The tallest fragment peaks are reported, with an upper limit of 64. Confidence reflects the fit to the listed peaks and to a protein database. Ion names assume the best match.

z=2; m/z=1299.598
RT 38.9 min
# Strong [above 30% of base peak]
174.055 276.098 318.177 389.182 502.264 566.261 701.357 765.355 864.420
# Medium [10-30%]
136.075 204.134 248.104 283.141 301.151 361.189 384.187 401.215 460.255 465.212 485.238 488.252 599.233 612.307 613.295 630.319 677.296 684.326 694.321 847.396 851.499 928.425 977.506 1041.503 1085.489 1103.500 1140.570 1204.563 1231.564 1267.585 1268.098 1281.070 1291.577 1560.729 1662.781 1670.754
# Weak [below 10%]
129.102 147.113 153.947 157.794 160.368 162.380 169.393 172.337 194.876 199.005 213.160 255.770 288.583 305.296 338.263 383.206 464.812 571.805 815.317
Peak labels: y1 147.113; y2 204.134; y3 318.177; y4 465.212; y5 566.261; y6 694.321; y7 765.355; y8 928.425; y9 1041.503; y10 1204.563; b2 276.098; b3 389.182; b4 488.252; b9 1103.500; b10 1231.564; y1-H2O 129.102; y3-NH3 301.151; y4-CH4SO 401.215; y5-CH4SO 502.264; y6-CH4SO 630.319; y6-NH3 677.296; y7-CH4SO 701.357; y8-CH4SO 864.420; y9-CH4SO 977.506; y10-CH4SO 1140.570; y13-CH4SO 1560.729; b9-H2O 1085.489; a2 248.104; a3 361.189; a4 460.255; int(LV) 213.160; immonium Y 136.075
Suggested sequence: GW[+31.9898]LVQDDKEQYYIYAQTM[+15.9949]NGK 90%
PTMs: dioxidation on W2 and oxidation on M18 | Elemental formula: C115H168N28O39S | Monoisotopic mass: 2597.1744 Da | Bonds covered: 15 of 20 | Precursor neutral mass: 2597.181 Da | Stretches of unproven order: G1-W2, Q5-E9

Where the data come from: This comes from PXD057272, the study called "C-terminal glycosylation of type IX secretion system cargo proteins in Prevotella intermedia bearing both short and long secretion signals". The sample material stems from Prevotella intermedia ATCC 25611 = DSM 20706. Sample conditions: strain: ATCC 25611; medium: brain-heart infusion and tryptic soy broth with hemin, vitamin K and cysteine; time: 24 h growth. Protease for the digest: trypsin. Instrument for these spectra: Orbitrap Fusion Lumos.